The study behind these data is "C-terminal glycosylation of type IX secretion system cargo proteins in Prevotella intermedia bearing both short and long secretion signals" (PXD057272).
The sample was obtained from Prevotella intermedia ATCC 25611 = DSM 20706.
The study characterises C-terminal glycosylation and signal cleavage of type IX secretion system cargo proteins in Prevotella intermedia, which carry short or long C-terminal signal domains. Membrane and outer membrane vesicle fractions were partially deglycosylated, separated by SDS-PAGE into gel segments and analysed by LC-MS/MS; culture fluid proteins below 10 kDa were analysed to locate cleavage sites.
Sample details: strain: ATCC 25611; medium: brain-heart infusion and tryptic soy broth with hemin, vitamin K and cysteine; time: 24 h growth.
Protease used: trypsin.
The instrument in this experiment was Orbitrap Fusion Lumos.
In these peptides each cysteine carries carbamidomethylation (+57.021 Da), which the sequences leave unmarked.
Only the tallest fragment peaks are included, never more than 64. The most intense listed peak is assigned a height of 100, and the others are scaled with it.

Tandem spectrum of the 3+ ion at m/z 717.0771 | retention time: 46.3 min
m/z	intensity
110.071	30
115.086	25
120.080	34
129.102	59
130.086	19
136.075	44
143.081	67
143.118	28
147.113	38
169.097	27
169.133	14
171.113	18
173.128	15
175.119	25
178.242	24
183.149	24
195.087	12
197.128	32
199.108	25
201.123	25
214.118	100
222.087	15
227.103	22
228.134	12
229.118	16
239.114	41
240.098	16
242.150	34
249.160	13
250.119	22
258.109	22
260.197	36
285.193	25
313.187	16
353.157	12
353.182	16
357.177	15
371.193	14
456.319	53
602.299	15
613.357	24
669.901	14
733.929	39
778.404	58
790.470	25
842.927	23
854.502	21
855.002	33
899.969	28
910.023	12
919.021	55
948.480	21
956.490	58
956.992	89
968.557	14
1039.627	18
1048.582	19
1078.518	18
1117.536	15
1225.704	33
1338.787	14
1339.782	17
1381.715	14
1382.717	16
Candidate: AAAVEQIQIWGDRVGVPVIK
ID confidence: confident, 99%
Also possible: nothing close
Elemental formula: C98H161N27O27
Matched intensity: 47%
Bond coverage: 12 of 19
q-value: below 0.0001
Organism: Prevotella intermedia
Matched peaks: b3 = 214.118, b2 = 143.081, y1-H2O = 129.102, y16^2 = 919.021, y4 = 456.319, y13^2 = 733.929, y1 = 147.113, y2 = 260.197, internal AAV = 242.150, y15^2 13C = 855.002, y11 = 1225.704, a2 = 115.086, y14^2 = 790.470, a4 = 285.193, y11^2 = 613.357, y15^2 = 854.502, y1-NH3 = 130.086, y10 = 1039.627, y12 13C = 1339.782, internal EQI-H2O = 353.182, b4 = 313.187, internal VEQ = 357.177, internal EQI = 371.193, y17^2 = 968.557, y12^2 = 669.901, y12 = 1338.787, y16-H2O^2 = 910.023